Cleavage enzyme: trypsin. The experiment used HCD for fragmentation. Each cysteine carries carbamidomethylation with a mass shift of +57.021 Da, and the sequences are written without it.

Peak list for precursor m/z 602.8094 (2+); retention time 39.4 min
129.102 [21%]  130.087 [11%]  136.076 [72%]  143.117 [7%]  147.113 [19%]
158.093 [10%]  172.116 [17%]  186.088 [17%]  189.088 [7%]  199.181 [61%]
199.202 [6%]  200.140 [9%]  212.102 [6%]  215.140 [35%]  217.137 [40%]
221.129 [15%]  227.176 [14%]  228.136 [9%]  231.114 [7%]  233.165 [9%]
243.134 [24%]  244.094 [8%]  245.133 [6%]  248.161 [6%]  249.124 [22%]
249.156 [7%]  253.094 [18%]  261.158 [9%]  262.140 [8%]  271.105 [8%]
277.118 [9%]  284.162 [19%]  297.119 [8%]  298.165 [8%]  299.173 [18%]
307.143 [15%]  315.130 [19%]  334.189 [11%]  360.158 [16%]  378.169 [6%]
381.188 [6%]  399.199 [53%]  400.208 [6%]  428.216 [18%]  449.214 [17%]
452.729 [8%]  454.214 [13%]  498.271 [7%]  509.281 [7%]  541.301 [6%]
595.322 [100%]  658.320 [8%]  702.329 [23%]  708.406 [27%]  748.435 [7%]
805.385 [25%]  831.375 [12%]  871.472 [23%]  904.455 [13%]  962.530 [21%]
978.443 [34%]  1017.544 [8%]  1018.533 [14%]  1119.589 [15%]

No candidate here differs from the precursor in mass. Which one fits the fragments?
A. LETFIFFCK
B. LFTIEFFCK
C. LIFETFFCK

LIFETFFCK, labeled C.

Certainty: almost certain
Fragment matches: y1-H2O (129.102) | y1-NH3 (130.087) | y1 (147.113) | a2 (199.181) | b2 (227.176) | y2 (307.143) | y3 (454.214) | y5 (702.329) | y6 (831.375) | y7 (978.443)
Probably mixed in: IENALFTFYLPVHDK (3+, m/z 602.99): b2 (243.134) | y2 (262.140) | y3 (399.199) | b4 (428.216) | y4 (498.271) | b5 (541.301) | y5 (595.322) | y6 (708.406) | y7 (871.472) | y8 (1018.533) | y9 (1119.589)